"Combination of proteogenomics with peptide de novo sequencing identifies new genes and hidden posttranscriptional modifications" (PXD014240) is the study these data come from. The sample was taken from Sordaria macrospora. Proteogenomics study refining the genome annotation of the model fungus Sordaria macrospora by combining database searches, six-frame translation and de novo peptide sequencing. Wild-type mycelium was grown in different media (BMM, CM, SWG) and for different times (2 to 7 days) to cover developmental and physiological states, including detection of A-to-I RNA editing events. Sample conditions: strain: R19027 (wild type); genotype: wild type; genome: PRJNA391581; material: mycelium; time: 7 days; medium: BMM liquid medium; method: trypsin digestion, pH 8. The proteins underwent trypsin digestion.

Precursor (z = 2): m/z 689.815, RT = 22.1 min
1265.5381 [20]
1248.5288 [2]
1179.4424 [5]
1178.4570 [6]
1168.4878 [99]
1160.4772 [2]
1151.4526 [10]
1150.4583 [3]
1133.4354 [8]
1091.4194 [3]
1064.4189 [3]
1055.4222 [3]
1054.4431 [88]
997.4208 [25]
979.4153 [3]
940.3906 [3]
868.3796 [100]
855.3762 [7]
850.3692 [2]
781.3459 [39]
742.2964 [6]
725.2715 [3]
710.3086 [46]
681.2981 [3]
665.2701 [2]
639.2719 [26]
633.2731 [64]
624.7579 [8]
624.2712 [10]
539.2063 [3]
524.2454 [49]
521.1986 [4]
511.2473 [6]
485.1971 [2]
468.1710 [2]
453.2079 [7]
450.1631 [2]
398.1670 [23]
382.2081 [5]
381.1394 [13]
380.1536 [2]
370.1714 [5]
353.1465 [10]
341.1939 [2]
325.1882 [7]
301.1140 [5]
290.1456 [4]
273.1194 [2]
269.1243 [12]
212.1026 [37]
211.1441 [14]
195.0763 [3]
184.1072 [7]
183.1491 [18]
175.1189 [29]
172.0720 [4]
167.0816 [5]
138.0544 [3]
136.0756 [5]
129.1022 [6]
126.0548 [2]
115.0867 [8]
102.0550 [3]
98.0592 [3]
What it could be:
1. IPNGESAADAYDR | secure
Mods: none | Calculated monoisotopic mass: 1377.6161 Da | Explained intensity: 87% | Backbone bonds with an ion: 12 of 12 | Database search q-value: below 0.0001 | Taxon: Sordaria macrospora | Order taken from the database: none
Ions assigned: y8 (868.3796), y11 (1168.4878), y10 (1054.4431), y12++ (633.2731), y4 (524.2454), y6 (710.3086), y7 (781.3459), internal PN (212.1026), y1 (175.1189), y5 (639.2719), y9 (997.4208), internal PNGE (398.1670), y12 (1265.5381), a2 (183.1491), b2 (211.1441), internal PNG (269.1243), y11-NH3 (1151.4526), y12-H2O++ (624.2712), y12-NH3++ (624.7579), y3 (453.2079), b3 (325.1882), b9 (855.3762), internal PN-CO (184.1072), b5 (511.2473), internal NGE (301.1140), immonium Y (136.0756), b4 (382.2081), internal NG (172.0720), y2 (290.1456), immonium E (102.0550), y9-H2O (979.4153), precursor-NH3++ (681.2981), internal PNGES (485.1971), y8-H2O (850.3692), y2-NH3 (273.1194)